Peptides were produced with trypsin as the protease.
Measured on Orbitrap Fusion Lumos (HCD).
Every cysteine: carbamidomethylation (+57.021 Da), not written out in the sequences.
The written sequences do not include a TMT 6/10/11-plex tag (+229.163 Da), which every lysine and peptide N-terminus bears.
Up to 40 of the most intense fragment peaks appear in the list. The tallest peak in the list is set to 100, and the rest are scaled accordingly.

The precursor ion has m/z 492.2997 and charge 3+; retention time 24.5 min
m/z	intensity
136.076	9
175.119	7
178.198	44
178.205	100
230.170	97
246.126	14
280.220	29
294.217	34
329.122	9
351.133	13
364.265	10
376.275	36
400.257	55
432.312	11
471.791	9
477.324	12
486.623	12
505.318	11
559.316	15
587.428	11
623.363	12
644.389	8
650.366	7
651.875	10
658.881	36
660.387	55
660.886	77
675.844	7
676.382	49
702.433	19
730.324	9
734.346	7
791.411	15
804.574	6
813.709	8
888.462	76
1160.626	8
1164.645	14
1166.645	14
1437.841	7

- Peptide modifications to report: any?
  Modifications to report: none.

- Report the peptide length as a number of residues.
  Number of residues: 7.

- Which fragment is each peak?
  230.170 (whole tag), 294.217 (b1 2+), 376.275 (y1), 400.257 (b3 2+), 486.623 (prec-NH3 3+), 505.318 (y2), 587.428 (b1), 676.382 (y4), 791.411 (y5), 888.462 (y6)

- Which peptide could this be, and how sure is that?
    KPDGNEK (prob. 98%)

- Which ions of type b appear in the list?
  b1 and b3.